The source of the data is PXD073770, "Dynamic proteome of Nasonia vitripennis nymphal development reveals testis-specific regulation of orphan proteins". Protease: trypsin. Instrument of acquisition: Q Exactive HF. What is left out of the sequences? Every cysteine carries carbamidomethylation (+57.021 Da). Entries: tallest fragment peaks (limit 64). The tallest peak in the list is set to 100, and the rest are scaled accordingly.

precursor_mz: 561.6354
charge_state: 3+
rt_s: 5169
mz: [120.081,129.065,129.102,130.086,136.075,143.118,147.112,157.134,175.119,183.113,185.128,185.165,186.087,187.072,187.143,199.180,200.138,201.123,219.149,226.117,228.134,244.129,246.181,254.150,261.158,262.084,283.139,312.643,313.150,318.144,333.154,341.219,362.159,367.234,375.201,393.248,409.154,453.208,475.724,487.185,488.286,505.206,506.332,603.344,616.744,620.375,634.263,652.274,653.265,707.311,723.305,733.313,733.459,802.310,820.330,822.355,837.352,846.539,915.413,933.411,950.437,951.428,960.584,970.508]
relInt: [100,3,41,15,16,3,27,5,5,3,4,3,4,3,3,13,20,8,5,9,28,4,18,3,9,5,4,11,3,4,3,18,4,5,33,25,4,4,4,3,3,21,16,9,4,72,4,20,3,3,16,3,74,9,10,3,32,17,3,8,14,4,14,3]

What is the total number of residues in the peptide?
Number of residues: 14.

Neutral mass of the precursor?
1681.884 Da = 3 × (m/z − 1.00728).

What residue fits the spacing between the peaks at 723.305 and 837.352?
The residue matching the gap of 114.047 is asparagine (N), residue mass 114.043.

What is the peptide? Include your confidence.
DKTCFANLLNLFVK
Confidence: high

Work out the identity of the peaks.
m/z 120.08: Imm-F
m/z 129.10: y1-H2O
m/z 130.09: y1-NH3
m/z 147.11: y1
m/z 186.09: internal AN
m/z 200.14: internal NL-CO
m/z 226.12: b2-H2O
m/z 228.13: internal NL
m/z 244.13: b2
m/z 246.18: y2
m/z 261.16: internal LF
m/z 262.08: internal TC
m/z 333.15: internal FAN
m/z 341.22: internal NLL
m/z 362.16: b6++
m/z 367.23: y6++
m/z 375.20: internal NLF
m/z 393.25: y3
m/z 409.15: internal TCF
m/z 475.72: b8++
m/z 488.29: internal LNLF
m/z 505.21: b4
m/z 506.33: y4
m/z 603.34: y5-NH3
m/z 620.38: y5
m/z 634.26: b5-H2O
m/z 652.27: b5
m/z 723.31: b6
m/z 733.46: y6
m/z 820.33: b7-NH3
m/z 837.35: b7
m/z 846.54: y7
m/z 933.41: b8-NH3
m/z 950.44: b8
m/z 960.58: y8